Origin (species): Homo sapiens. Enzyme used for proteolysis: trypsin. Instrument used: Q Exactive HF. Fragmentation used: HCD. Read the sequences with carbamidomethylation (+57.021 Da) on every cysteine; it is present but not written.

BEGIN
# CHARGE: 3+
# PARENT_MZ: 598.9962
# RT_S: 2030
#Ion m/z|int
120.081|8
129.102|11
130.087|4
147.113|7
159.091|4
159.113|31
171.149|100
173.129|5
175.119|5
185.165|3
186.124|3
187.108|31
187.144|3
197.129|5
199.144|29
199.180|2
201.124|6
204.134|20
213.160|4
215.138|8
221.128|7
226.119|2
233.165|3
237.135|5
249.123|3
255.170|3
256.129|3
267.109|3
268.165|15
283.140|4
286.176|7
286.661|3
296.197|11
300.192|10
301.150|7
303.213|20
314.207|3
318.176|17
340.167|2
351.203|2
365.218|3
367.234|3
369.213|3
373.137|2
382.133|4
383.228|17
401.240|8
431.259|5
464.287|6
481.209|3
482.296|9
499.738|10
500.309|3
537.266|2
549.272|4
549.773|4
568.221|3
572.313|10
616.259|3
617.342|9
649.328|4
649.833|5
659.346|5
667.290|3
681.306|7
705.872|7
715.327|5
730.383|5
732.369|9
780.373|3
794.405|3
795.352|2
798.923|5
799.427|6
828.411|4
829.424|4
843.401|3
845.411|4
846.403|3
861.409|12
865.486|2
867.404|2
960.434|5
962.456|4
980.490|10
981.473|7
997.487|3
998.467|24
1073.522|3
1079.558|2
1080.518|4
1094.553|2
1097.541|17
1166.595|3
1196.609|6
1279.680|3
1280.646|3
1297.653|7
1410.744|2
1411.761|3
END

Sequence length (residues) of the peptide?
Residue count: 16.

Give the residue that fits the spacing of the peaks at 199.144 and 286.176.
A gap of 87.032 fits serine (S), residue mass 87.032.

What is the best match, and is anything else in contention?
VVSVLTVVHQ(+0.98)DWLNGK
Reliability: near certain

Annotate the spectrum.
y1-H2O	129.102
y1-NH3	130.087
y1	147.113
immonium W	159.091
a2	171.149
int. TV-CO	173.129
int. VL-CO	185.165
y2-H2O	186.124
y2-NH3	187.108
int. LT-CO	187.144
int. LT-H2O	197.129
b2	199.144
int. TV	201.124
y2	204.134
int. VL	213.160
int. LT	215.138
int. VH	237.135
int. HQ(+0.98)	267.109
b3-H2O	268.165
b3	286.176
int. VLT-H2O	296.197
int. SVL	300.192
y3-NH3	301.150
int. VLT	314.207
y3	318.176
b4-H2O	367.234
int. HQ(+0.98)D	382.133
int. SVLT	401.240
y4	431.259
y8++	499.738
y9++	549.272
y9++ 13C	549.773
y5	617.342
y11++	649.328
y11++ 13C	649.833
y12++	705.872
y6	732.369
y14++	798.923
y14++ 13C	799.427
y7-H2O	843.401
y7	861.409
y8	998.467
y9-NH3	1080.518
y9	1097.541
y10	1196.609
y11	1297.653
y12	1410.744

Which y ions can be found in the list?
y1, y2, y3, y4, y5, y6, y7, y8, y9, y10, y11, y12 and y14.

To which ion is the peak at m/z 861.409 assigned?
The annotation at m/z 861.409 is y7, which stands for the last 7 residues (QDWLNGK), charge 1+.